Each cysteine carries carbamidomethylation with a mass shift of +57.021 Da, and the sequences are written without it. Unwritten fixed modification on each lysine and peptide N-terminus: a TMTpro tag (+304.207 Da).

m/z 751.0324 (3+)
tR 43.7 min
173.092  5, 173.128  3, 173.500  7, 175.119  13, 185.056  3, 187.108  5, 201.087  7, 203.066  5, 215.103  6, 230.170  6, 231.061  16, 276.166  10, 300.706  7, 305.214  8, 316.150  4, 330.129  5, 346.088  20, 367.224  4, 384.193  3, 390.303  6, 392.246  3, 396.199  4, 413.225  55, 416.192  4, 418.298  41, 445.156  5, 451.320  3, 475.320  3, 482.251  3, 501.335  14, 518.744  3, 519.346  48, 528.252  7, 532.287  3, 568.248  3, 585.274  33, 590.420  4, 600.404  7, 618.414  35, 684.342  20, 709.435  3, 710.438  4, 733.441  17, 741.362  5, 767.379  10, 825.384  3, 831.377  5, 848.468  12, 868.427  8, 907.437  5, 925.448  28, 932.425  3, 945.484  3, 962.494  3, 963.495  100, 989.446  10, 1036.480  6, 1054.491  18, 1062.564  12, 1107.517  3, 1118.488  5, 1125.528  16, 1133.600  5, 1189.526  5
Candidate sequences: {"LTVDDDVAEGTM[Oxidation]VGDHTR": "secure"}
Mass error: -0.2 ppm
Bond coverage: 17 of 17
Precursor neutral mass: 2250.075 Da
Ions assigned: {"AE-CO internal": 173.09, "y1": 175.12, "VD-CO internal": 187.11, "AE internal": 201.09, "DD-CO internal": 203.07, "VD internal": 215.10, "DD internal": 231.06, "y2": 276.17, "tag ion": 305.21, "TVD internal": 316.15, "VDD internal": 330.13, "DDD internal": 346.09, "y7-CH4SO 2+": 384.19, "a1": 390.30, "y3-NH3": 396.20, "y3": 413.23, "y7 2+": 416.19, "b1": 418.30, "VDDD internal": 445.16, "b2-H2O": 501.34, "b2": 519.35, "y4": 528.25, "y5-NH3": 568.25, "y5": 585.27, "a3": 590.42, "b3-H2O": 600.40, "b3": 618.41, "y6": 684.34, "b4": 733.44, "y7-CH4SO": 767.38, "y7": 831.38, "b5": 848.47, "y8-CH4SO": 868.43, "y9-CH4SO": 925.45, "y8": 932.43, "b6-H2O": 945.48, "b6": 963.50, "y9": 989.45, "y10-CH4SO": 1054.49, "b7": 1062.56, "y10": 1118.49, "y11-CH4SO": 1125.53, "b8": 1133.60, "y11": 1189.53}

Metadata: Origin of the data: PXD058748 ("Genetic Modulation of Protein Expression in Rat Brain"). Organism of origin: Rattus norvegicus. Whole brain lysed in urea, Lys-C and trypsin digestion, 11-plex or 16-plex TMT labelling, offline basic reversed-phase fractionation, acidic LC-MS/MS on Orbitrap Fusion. The sample was digested using trypsin. Acquisition details: instrument Orbitrap Fusion, fragmentation HCD.